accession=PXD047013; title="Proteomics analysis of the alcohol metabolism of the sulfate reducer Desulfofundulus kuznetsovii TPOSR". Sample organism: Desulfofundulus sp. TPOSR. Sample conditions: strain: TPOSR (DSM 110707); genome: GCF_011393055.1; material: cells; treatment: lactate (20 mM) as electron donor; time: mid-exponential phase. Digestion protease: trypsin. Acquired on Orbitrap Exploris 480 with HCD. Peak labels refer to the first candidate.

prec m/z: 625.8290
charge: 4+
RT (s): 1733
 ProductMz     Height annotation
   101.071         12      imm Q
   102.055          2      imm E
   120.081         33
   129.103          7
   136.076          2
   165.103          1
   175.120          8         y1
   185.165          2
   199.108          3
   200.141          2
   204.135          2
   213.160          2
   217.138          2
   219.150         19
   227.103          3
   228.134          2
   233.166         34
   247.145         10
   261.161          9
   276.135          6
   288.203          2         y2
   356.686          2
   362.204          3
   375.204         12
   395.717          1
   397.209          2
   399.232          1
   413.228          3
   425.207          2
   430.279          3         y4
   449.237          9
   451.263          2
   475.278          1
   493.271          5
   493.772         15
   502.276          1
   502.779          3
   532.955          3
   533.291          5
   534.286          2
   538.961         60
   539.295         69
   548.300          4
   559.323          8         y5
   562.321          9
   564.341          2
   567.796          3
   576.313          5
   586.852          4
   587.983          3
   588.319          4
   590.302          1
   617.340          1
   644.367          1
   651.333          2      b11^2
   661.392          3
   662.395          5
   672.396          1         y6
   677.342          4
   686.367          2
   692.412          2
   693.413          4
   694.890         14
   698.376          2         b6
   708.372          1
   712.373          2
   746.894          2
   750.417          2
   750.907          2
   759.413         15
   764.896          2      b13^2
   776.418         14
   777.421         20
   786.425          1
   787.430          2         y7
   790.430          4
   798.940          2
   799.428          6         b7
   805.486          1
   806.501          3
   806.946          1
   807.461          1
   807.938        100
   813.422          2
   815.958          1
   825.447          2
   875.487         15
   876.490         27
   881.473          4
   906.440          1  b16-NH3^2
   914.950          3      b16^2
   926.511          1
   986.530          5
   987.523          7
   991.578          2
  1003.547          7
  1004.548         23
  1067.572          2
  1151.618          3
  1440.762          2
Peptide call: VREIAETKMQDLNANDIEAAIR (highly likely)
Modifications: none
From protein: Large ribosomal subunit protein uL11 (rplK, A0A1M6LZB5)
Observed mass: 2499.287 Da